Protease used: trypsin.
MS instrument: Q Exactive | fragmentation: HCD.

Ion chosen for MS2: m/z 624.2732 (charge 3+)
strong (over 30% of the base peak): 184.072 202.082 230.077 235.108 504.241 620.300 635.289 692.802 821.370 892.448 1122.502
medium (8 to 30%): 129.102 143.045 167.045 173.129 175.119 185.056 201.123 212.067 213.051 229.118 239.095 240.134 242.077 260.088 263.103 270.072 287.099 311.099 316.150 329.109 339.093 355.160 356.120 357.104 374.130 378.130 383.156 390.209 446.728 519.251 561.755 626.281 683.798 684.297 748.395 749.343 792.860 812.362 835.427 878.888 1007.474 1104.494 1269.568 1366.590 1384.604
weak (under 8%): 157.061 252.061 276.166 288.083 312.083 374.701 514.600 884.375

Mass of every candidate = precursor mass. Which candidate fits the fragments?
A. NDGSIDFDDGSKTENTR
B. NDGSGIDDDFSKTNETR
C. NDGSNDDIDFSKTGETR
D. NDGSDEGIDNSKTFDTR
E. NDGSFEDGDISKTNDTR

The peptide is NDGSIDFDDGSKTENTR (A). Matches (b and y ions) = 25 for A, 14 for B, 9 for C, 9 for D and 11 for E.

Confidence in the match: almost certain, 99%
Annotation:
173.129: internal SI-CO
175.119: y1
201.123: internal SI
202.082: a2
212.067: b2-H2O
213.051: b2-NH3
229.118: internal ID
230.077: b2
235.108: internal DF-CO
242.077: internal DGS-H2O
260.088: internal DGS
263.103: internal DF
270.072: b3-NH3
276.166: y2
287.099: b3
288.083: internal DDG
316.150: internal SID
356.120: b4-H2O
357.104: b4-NH3
374.130: b4
374.701: y6++
378.130: internal DFD
390.209: y3
446.728: y8++
504.241: y9++
519.251: y4
561.755: y10++
620.300: y5
626.281: y11-H2O++
635.289: y11++
683.798: y12-H2O++
684.297: y12-H2O++ iso1
692.802: y12++
748.395: y6
749.343: y13++
792.860: y14++
812.362: y15-H2O++
821.370: y15++
835.427: y7
878.888: y16++
892.448: y8
1007.474: y9
1104.494: y10-H2O
1122.502: y10
1269.568: y11
1366.590: y12-H2O
1384.604: y12